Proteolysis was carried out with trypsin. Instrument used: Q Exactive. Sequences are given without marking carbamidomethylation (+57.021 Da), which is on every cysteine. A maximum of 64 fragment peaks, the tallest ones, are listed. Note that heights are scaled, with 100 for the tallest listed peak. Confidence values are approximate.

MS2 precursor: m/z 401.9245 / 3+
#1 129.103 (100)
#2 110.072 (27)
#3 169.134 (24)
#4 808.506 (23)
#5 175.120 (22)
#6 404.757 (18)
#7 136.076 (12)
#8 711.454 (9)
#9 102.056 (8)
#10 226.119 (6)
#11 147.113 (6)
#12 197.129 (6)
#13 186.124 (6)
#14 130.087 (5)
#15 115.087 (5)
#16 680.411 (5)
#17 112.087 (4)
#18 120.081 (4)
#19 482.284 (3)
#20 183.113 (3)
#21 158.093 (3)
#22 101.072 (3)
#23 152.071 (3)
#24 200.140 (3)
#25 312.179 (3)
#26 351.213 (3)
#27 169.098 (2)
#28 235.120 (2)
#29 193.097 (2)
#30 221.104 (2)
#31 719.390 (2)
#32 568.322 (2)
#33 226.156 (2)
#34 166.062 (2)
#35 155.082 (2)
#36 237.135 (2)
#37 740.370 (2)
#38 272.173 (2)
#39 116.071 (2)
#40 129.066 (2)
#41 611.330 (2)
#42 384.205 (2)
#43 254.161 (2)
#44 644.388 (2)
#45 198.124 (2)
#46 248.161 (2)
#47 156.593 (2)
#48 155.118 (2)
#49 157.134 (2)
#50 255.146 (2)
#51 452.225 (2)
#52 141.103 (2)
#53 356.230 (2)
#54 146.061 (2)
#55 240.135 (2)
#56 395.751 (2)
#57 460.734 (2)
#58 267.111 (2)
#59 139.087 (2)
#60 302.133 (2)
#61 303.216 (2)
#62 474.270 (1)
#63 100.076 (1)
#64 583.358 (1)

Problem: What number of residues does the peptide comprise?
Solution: Length: 11 residues.

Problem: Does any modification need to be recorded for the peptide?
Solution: No.

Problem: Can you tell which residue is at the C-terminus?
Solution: Lysine (K).

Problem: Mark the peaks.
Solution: {"147.11": "y1 +K", "248.16": "y2 +T", "711.45": "y6", "356.23": "y6^2", "808.51": "y7 +P", "404.76": "y7^2", "200.14": "b2 +AK", "129.10": "y1-18", "130.09": "y1-17", "116.07": "y2-17^2", "395.75": "y7-18^2", "183.11": "b2-17", "112.09": "immonium R-17"}

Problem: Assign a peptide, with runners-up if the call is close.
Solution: AKPVPPRPITK
Confidence in the match: 99%

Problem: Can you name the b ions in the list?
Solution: b2.

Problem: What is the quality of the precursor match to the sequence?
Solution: Calc. m/z 401.9239, error +1.4 ppm.

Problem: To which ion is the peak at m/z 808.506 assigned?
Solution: You are looking at y7 at m/z 808.506, which corresponds to the last 7 residues (PPRPITK), charge 1+.

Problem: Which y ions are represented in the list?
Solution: y1, y2, y6 and y7.